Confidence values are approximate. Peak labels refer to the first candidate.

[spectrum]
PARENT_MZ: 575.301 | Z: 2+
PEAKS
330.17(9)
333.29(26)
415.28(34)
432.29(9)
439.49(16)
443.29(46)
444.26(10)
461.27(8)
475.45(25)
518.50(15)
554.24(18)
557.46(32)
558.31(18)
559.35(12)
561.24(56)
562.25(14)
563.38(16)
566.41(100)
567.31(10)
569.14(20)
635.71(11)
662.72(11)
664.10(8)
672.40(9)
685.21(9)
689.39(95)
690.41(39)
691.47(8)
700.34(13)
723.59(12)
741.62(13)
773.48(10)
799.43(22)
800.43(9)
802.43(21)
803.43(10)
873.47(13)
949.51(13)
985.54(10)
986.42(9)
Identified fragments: 333.29 y2 +WK | 432.29 y3 +V | 561.24 y4 +E | 689.39 y5 +Q | 802.43 y6 +I | 949.51 y7 +F | 475.45 y7^2 | 461.27 b4 | 330.17 b3-H2O | 443.29 b4-H2O | 700.34 b6-H2O | 799.43 b7-H2O | 985.54 b8-H2O | 566.41 p-H2O^2 | 444.26 b4-H2O 13C | 562.25 y4 13C | 690.41 y5 13C | 800.43 b7-H2O 13C | 803.43 y6 13C
Interpretation: EAFIQEVWK 99%
Modifications: none; Calculated monoisotopic mass: 1148.5866 Da; Residues whose order the peaks leave open: E1-A2, W8-K9

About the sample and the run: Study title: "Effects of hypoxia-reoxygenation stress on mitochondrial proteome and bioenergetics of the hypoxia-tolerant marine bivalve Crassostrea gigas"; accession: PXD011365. Taxon: Magallana gigas. Recorded for this sample: material: gill mitochondria; extract: phosphoprotein-enriched mitochondrial proteins. Digestion protease: trypsin. Fragment tolerance: 0.5 m/z.